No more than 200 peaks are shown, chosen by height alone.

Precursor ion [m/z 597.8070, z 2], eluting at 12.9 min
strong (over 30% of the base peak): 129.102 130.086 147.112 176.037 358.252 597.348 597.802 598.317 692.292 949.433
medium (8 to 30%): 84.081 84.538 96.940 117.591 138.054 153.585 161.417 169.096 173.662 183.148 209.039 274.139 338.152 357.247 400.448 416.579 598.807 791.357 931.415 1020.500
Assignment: YRDEQVASVK
How sure: very likely
Modified residues: none | Chemical formula: C51H83N15O18 | Precursor error: -3.9 ppm | Matched intensity: 37% | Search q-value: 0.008 | Precursor neutral mass: 1193.599 Da
Explained peaks: y1 +K at 147.11, b5 at 692.29, b6 +V at 791.36, b8 +AS at 949.43, y1-H2O at 129.10, y1-NH3 at 130.09, b8-H2O at 931.42, K-NH3 immonium at 84.08

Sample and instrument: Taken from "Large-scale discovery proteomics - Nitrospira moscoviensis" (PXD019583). The sample originates from Nitrospira moscoviensis. Digestion enzyme: trypsin. Run on Q Exactive.